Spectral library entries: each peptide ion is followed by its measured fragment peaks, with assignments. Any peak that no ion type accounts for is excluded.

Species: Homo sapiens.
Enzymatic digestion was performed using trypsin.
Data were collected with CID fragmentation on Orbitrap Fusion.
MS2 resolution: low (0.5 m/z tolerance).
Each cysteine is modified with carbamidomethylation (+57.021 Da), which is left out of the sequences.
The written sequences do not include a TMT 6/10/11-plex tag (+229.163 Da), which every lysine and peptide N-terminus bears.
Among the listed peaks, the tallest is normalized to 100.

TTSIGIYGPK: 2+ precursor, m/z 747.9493
331.32 | 15% b1; 376.39 | 100% y1; 473.43 | 51% y2; 519.39 | 50% b3
530.46 | 77% y3; 604.41 | 22% a4; 614.43 | 22% b4-18; 632.39 | 49% b4
671.42 | 68% b5-18; 689.37 | 62% b5; 693.47 | 98% y4; 739.05 | 77% parent-18^2
802.52 | 81% b6; 863.51 | 100% y6; 965.46 | 75% b7; 976.55 | 32% y7
1022.55 | 45% b8; 1063.48 | 37% y8
Probability correct: 99%

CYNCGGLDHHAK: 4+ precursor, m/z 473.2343
292.87 | 5% y3^2; 334.38 | 23% b3^2; 336.35 | 9% y7^3; 355.42 | 9% y8^3
361.35 | 18% y4^2; 376.35 | 8% y1; 390.22 | 9% b1; 408.90 | 24% y9^3
414.46 | 36% b4^2; 419.10 | 28% y5^2; 446.57 | 40% y10^3; 504.00 | 65% y7^2
532.53 | 100% y8^2; 553.30 | 6% b2; 584.34 | 2% y3; 612.50 | 32% y9^2
667.18 | 11% b3; 668.24 | 3% b3+i
Probability correct: 99%

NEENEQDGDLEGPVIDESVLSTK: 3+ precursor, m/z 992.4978
376.29 | 68% y1; 477.34 | 81% y2; 478.29 | 24% y2+i; 564.40 | 92% y3
565.47 | 31% y3+i; 677.45 | 85% y4; 678.49 | 44% y4+i; 716.37 | 35% b4
845.34 | 29% b5; 878.67 | 34% b14^2; 916.18 | 93% y15^2; 935.09 | 51% b15^2
1141.06 | 95% b19-18^2; 1150.01 | 26% b19^2; 1250.25 | 52% b21^2; 1291.80 | 33% b22-18^2
1373.49 | 35% b10; 1502.61 | 100% b11; 1559.76 | 27% b12
Probability correct: 98%